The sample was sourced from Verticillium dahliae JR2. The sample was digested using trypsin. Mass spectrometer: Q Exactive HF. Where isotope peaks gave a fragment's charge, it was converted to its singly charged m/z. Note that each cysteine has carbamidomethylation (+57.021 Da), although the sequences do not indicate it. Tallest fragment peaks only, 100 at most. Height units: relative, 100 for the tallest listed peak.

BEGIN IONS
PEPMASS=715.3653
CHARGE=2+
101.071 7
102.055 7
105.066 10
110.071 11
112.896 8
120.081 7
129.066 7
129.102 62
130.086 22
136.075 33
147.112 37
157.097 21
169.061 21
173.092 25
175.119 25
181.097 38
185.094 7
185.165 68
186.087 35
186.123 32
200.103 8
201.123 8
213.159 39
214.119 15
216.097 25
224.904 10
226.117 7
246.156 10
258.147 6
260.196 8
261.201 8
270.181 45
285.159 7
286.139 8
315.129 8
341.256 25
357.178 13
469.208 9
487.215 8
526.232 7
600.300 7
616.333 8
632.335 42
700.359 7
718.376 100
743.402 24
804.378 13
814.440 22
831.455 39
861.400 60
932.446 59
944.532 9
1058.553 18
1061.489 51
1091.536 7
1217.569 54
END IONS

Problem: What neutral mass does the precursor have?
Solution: Computed: 1428.716 Da. Method: (m/z − 1.00728) × 2.

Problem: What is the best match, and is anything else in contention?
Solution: LVGVEAGGDGVETAR (secure)

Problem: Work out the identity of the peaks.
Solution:
ion	m/z
immonium E	102.055
y1	175.119
a2	185.165
internal AGG	186.087
b2	213.159
y2	246.156
b3	270.181
internal GVE	286.139
internal EAGG	315.129
internal GVEA	357.178
y6	632.335
y8	804.378
y9	861.400
y10	932.446
y11	1061.489
y13	1217.569

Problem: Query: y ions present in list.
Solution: y1, y2, y6, y8, y9, y10, y11 and y13.

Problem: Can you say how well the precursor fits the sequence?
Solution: m/z calculated: 715.3677. Resulting error: -3.4 ppm.

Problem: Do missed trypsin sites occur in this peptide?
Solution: No missed sites.

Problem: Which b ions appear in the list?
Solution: b2 and b3.